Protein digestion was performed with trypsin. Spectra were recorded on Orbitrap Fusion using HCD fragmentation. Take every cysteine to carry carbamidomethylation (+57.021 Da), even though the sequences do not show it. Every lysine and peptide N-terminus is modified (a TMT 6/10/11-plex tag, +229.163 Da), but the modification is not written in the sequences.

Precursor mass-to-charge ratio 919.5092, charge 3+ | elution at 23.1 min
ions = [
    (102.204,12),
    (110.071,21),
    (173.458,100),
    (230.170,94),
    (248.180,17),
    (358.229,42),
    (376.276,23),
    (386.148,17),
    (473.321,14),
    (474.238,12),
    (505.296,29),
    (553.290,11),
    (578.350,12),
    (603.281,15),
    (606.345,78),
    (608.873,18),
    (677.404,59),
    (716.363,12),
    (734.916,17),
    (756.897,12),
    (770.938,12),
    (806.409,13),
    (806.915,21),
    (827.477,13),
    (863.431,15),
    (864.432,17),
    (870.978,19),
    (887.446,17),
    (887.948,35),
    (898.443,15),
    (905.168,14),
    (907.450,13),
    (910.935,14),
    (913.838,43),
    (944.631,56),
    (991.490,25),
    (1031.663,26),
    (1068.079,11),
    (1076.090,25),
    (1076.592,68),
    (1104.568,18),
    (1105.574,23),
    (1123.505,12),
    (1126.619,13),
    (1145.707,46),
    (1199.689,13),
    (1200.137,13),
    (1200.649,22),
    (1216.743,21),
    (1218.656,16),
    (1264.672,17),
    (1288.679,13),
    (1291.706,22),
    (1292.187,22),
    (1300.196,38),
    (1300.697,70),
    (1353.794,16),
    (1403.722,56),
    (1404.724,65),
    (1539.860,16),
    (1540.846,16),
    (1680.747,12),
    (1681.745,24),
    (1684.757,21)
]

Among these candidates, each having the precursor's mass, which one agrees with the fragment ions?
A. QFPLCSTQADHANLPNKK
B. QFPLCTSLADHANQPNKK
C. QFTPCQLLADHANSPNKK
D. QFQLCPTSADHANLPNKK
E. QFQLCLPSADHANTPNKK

Option C: QFTPCQLLADHANSPNKK. Counting the matched b and y ions gives 6 for A, 6 for B, 22 for C, 7 for D and 6 for E.

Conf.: secure
Peak assignments: 376.276 = y1, 944.631 = y4, 1031.663 = y5, 1145.707 = y6, 1216.743 = y7, 608.873 = y7(2+), 1353.794 = y8, 677.404 = y8(2+), 734.916 = y9(2+), 1539.860 = y10, 1076.090 = y15(2+), 1126.619 = y16(2+), 1200.137 = y17(2+), 358.229 = b1, 505.296 = b2, 606.345 = b3, 863.431 = b5, 991.490 = b6, 1104.568 = b7, 1288.679 = b9, 1403.722 = b10, 806.409 = b12(2+), 898.443 = b14-NH3(2+), 578.350 = a3, 913.838 = precursor-NH3(3+), 386.148 = PCQ internal, 110.071 = immonium H, 230.170 = intact tag, 806.915 = b12(2+)+i, 1105.574 = b7+i, 1200.649 = y17(2+)+i, 1404.724 = b10+i